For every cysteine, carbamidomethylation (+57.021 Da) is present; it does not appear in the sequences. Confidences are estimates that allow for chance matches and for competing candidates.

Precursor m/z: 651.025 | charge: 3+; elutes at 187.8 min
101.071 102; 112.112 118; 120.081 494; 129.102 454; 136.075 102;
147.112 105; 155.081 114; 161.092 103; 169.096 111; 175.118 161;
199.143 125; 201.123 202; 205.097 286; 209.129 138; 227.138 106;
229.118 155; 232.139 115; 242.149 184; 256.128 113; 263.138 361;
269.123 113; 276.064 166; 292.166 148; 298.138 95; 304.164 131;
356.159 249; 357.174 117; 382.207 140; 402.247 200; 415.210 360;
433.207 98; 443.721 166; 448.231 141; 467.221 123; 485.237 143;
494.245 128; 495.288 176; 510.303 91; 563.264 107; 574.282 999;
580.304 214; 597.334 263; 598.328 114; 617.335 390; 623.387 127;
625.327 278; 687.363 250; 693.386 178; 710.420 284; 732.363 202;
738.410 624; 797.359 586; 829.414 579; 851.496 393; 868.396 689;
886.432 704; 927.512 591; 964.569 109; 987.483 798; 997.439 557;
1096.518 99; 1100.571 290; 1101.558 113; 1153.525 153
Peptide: DLKPGNILITGPDSQGLGR
Match confidence: very high
Other candidates: nothing close
Mods: none
Elemental formula: C84H143N25O28
Protein match: Serine/threonine-protein kinase/endoribonuclease IRE2 (ERN2, Q76MJ5)
Protein positions: 637-655
Organism: Homo sapiens
Peak labels:
ion	m/z
imm. Q	101.07
y1+	175.12
a2+	201.12
b2+	229.12
y2+	232.14
int. TGP	256.13
int. PGN	269.12
b6-H2O++	304.16
int. PGNI	382.21
y4+	402.25
y8++	415.21
y9++	443.72
y10-H2O++	485.24
y10++	494.25
int. PGNIL	495.29
a6+	597.33
y12-H2O++	598.33
y6+	617.34
b6+	625.33
a7+	710.42
y7+	732.36
b7+	738.41
y8+	829.41
b8+	851.50
y9+	886.43
b9+	964.57
y10+	987.48
y11+	1100.57

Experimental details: Biological source: Homo sapiens. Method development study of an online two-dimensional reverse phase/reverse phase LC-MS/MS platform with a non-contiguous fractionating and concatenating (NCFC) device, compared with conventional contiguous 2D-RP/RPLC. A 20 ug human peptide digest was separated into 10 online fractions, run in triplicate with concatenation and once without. Experimental condition: fraction: 09. Cleavage enzyme: trypsin. Ions fragmented via HCD.